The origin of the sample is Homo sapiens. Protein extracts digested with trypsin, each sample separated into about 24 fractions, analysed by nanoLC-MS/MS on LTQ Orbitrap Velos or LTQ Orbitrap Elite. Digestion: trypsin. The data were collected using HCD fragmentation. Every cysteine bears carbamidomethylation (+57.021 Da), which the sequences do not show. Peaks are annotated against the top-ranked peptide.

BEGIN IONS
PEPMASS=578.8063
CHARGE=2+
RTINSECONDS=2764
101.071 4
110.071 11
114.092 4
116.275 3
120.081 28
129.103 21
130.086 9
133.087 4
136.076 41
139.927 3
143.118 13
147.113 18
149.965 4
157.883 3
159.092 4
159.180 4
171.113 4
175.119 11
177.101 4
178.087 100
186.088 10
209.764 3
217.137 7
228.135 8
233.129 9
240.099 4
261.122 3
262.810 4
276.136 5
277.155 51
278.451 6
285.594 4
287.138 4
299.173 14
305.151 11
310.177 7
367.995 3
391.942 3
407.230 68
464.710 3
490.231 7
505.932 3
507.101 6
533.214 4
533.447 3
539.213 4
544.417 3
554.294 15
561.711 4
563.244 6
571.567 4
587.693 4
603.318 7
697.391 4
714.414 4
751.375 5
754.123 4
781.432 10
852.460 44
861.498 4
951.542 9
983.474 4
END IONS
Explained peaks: 120.081 = F immonium | 129.103 = y1-18 | 130.086 = y1-17 | 136.076 = Y immonium | 143.118 = internal VA-28 | 147.113 = y1 | 171.113 = internal VA | 178.087 = a1 | 186.088 = internal AN | 228.135 = internal NI | 233.129 = internal PY-28 | 261.122 = internal PY | 277.155 = a2 | 287.138 = b2-18 | 299.173 = internal ANI | 305.151 = b2 | 310.177 = y2 | 407.230 = y3 | 490.231 = b4 | 554.294 = y4 | 603.318 = b5 | 781.432 = y6 | 852.460 = y7 | 951.542 = y8
Proposed sequence: (+42.01)-YVANIFPYK
Conf.: 0.50
Other possibilities: (+42.01)-YVANLFPYK (0.50)
The sequence fits with Ile and with Leu.